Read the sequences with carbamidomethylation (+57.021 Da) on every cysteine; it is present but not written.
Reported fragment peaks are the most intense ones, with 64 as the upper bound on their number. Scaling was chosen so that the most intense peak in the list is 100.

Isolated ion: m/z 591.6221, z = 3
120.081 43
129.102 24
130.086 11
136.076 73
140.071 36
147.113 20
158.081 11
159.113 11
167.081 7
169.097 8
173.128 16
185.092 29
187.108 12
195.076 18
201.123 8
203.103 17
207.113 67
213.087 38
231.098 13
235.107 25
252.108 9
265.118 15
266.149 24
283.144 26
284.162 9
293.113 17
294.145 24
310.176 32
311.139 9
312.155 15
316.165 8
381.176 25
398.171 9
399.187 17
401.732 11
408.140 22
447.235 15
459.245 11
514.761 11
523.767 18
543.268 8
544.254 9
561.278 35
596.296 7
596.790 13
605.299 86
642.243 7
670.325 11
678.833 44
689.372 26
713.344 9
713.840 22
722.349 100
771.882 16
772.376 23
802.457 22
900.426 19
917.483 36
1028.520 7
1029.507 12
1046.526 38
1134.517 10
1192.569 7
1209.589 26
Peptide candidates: {"ETVSFYEDLKNHYK": "99%"}
Modified residues: none
Chemical formula: C81H117N19O26
Error: +1.6 ppm
Explained intensity: 82%
Backbone bonds with an ion: 12 of 13
Protein: Multiple inositol polyphosphate phosphatase 1 (MINPP1, Q9UNW1)
Location: 450-463
Protein's organism: Homo sapiens
Observed mass: 1771.844 Da
Order not shown by the fragments: E1-T2
Peak assignments:
| m/z | ion |
|---|---|
| 722.349 | y(11)++ |
| 605.299 | y(9)++ |
| 136.076 | Y immonium |
| 207.113 | internal-SF-CO |
| 678.833 | y(10)++ |
| 120.081 | F immonium |
| 1046.526 | y(8) |
| 213.087 | b(2)-H2O |
| 917.483 | y(7) |
| 561.278 | y(4) |
| 310.176 | y(2) |
| 283.144 | internal-FY-CO |
| 689.372 | y(5) |
| 1209.589 | y(9) |
| 235.107 | internal-SF |
| 129.102 | y(1)-H2O |
| 408.140 | internal-YED |
| 802.457 | y(6) |
| 713.840 | y(11)-NH3++ |
| 147.113 | y(1) |
| 523.767 | y(8)++ |
| 293.113 | internal-YE |
| 203.103 | a(2) |
| 399.187 | b(4)-H2O |
| 771.882 | y(12)++ |
| 173.128 | internal-TV-CO |
| 265.118 | internal-YE-CO |
| 312.155 | b(3)-H2O |
| 447.235 | y(3) |
| 596.790 | y(9)-NH3++ |
| 231.098 | b(2) |
| 187.108 | internal-VS |
| 1029.507 | y(8)-NH3 |
| 401.732 | y(6)++ |
| 130.086 | y(1)-NH3 |
| 670.325 | y(10)-NH3++ |
| 159.113 | internal-VS-CO |
| 459.245 | y(7)++ |
| 514.761 | y(8)-H2O++ |
| 252.108 | internal-NH |
| 311.139 | internal-FY |
| 713.344 | y(11)-H2O++ |
| 544.254 | y(4)-NH3 |
| 398.171 | internal-SFY |
| 201.123 | internal-TV |
| 169.097 | internal-VS-H2O |
| 543.268 | y(4)-H2O |
| 596.296 | y(9)-H2O++ |
| 1028.520 | y(8)-H2O |
| 1192.569 | y(9)-NH3 |

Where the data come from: The biological source of the sample is Homo sapiens. Precursors were fragmented using HCD.